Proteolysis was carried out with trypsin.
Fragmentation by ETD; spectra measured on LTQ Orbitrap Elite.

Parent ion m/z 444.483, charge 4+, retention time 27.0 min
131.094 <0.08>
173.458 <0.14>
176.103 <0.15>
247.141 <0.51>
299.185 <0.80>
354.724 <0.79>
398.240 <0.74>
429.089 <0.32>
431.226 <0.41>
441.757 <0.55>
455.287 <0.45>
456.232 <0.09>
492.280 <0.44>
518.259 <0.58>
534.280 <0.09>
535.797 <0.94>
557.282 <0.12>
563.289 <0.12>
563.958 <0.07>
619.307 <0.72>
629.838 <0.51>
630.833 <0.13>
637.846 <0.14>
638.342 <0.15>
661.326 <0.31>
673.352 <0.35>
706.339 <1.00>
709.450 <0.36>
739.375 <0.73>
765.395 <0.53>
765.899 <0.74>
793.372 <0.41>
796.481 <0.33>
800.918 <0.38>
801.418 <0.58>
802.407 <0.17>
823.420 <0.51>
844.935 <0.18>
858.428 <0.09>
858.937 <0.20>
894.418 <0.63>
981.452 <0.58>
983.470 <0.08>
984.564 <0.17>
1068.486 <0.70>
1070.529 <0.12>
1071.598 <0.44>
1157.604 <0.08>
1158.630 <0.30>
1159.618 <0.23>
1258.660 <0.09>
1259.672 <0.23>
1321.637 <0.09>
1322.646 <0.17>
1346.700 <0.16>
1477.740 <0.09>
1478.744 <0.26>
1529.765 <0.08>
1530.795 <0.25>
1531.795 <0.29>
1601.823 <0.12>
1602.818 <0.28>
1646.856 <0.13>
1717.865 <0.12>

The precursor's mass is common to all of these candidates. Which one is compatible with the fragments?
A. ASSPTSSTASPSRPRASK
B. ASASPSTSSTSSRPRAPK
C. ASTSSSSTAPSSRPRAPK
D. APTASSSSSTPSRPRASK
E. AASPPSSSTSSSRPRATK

B = ASASPSTSSTSSRPRAPK. The number of matched c and z ions is 8 for A, 30 for B, 18 for C, 11 for D and 6 for E.

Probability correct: 99%
Explained peaks: 131.094 = z1 | 299.185 = z3 | 455.287 = z4 | 354.724 = z6^2+ | 398.240 = z7^2+ | 441.757 = z8^2+ | 492.280 = z9^2+ | 535.797 = z10^2+ | 1258.660 = z12 | 629.838 = z12^2+ | 673.352 = z13^2+ | 765.395 = z15^2+ | 800.918 = z16^2+ | 534.280 = z16^3+ | 563.289 = z17^3+ | 176.103 = c2 | 247.141 = c3 | 431.226 = c5 | 518.259 = c6 | 619.307 = c7 | 706.339 = c8 | 793.372 = c9 | 894.418 = c10 | 981.452 = c11 | 1068.486 = c12 | 1321.637 = c14 | 661.326 = c14^2+ | 1477.740 = c15 | 739.375 = c15^2+ | 823.420 = c17^2+ | 709.450 = z6+H | 796.481 = z7+H | 984.564 = z9+H | 1071.598 = z10+H | 1158.630 = z11+H | 1259.672 = z12+H | 1346.700 = z13+H | 1530.795 = z15+H | 1601.823 = z16+H | 765.899 = z15^2+ 13C | 801.418 = z16^2+ 13C | 1531.795 = z15+H 13C